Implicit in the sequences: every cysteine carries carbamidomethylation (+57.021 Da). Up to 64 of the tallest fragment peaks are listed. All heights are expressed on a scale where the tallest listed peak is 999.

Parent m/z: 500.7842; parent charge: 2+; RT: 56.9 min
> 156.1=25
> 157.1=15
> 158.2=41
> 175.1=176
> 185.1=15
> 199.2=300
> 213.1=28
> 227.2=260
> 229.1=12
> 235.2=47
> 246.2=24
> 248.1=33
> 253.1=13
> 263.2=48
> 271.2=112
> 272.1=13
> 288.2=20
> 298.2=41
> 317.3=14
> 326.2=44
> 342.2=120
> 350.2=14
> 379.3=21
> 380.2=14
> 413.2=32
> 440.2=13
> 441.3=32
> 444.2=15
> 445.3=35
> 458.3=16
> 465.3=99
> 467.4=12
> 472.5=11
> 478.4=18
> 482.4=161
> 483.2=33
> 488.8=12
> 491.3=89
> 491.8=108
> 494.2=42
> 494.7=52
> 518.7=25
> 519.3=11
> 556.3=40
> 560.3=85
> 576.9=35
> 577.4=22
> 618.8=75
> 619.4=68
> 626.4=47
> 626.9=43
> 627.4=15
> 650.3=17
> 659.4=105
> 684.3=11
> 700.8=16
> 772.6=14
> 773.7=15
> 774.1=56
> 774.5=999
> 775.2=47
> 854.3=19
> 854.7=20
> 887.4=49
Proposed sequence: IIDVDQGLK
Probability: 0.99
Molecular formula: C44H77N11O15
Backbone bonds with an ion: 5 of 8
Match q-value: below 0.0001
Species: Prymnesium parvum
Residues whose order the peaks leave open: Q6-K9
Assigned peaks:
> 156.1=25 unknown
> 157.1=15 unknown
> 158.2=41 unknown
> 175.1=176 unknown
> 185.1=15 unknown
> 199.2=300 a2
> 213.1=28 unknown
> 227.2=260 b2
> 229.1=12 unknown
> 235.2=47 unknown
> 246.2=24 unknown
> 248.1=33 unknown
> 253.1=13 unknown
> 263.2=48 unknown
> 271.2=112 unknown
> 272.1=13 unknown
> 288.2=20 unknown
> 298.2=41 unknown
> 317.3=14 unknown
> 326.2=44 unknown
> 342.2=120 b3
> 350.2=14 unknown
> 379.3=21 unknown
> 380.2=14 unknown
> 413.2=32 unknown
> 440.2=13 unknown
> 441.3=32 b4
> 444.2=15 unknown
> 445.3=35 y4
> 458.3=16 unknown
> 465.3=99 unknown
> 467.4=12 unknown
> 472.5=11 unknown
> 478.4=18 unknown
> 482.4=161 unknown
> 483.2=33 unknown
> 488.8=12 unknown
> 491.3=89 unknown
> 491.8=108 p-H2O++
> 494.2=42 unknown
> 494.7=52 unknown
> 518.7=25 unknown
> 519.3=11 unknown
> 556.3=40 b5
> 560.3=85 y5
> 576.9=35 unknown
> 577.4=22 unknown
> 618.8=75 unknown
> 619.4=68 unknown
> 626.4=47 unknown
> 626.9=43 unknown
> 627.4=15 unknown
> 650.3=17 unknown
> 659.4=105 y6
> 684.3=11 unknown
> 700.8=16 unknown
> 772.6=14 unknown
> 773.7=15 unknown
> 774.1=56 unknown
> 774.5=999 y7
> 775.2=47 unknown
> 854.3=19 unknown
> 854.7=20 unknown
> 887.4=49 y8

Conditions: The biological source of the sample is Prymnesium parvum. Recorded for this sample: strain: 12B1; material: lyophilized cell pellet; extract: tryptic peptides (urea/SDS lysate). Proteins were subjected to digestion with trypsin. Instrument: Orbitrap Fusion, CID. MS2 resolution: low (0.5 m/z tolerance).